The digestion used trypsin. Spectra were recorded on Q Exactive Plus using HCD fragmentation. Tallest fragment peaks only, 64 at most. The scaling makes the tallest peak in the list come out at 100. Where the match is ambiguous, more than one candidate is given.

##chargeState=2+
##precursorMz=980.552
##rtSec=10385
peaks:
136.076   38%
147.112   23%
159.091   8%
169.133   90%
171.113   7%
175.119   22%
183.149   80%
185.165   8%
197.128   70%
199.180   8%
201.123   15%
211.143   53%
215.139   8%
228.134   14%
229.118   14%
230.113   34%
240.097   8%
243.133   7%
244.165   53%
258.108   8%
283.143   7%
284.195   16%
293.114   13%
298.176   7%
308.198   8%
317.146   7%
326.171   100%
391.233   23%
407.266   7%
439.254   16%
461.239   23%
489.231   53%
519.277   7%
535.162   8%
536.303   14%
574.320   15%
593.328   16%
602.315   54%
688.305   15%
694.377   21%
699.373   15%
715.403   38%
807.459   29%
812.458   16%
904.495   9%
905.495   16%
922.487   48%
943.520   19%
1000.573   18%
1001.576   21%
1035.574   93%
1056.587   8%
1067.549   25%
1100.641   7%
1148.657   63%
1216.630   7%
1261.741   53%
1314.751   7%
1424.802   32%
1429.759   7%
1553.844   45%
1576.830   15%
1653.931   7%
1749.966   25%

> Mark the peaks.
m/z 147.11: y_1
m/z 244.17: y_2
m/z 391.23: y_3
m/z 593.33: y_5
m/z 694.38: y_6
m/z 807.46: y_7
m/z 922.49: y_8
m/z 1035.57: y_9
m/z 1148.66: y_10
m/z 1261.74: y_11
m/z 1424.80: y_12
m/z 1553.84: y_13
m/z 1749.97: y_15
m/z 211.14: b_2
m/z 308.20: b_3
m/z 407.27: b_4
m/z 536.30: b_5
m/z 699.37: b_6
m/z 812.46: b_7
m/z 183.15: a_2
m/z 169.13: internal PV-CO
m/z 197.13: internal PV
m/z 201.12: internal VE-CO
m/z 215.14: internal IT
m/z 229.12: internal VE
m/z 293.11: internal EY
m/z 326.17: internal PVE
m/z 439.25: internal LPVE
m/z 489.23: internal PVEY
m/z 519.28: internal EYLI
m/z 602.32: internal PVEYL
m/z 715.40: internal PVEYLI
m/z 136.08: imm. Y

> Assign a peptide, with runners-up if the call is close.
1) PLPVEYLIIDITTTFPK (confident, 99%)

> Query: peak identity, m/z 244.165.
The signal at m/z 244.165 corresponds to y_2, namely the last 2 residues (PK), charge 1+.

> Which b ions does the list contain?
b2, b3, b4, b5, b6 and b7.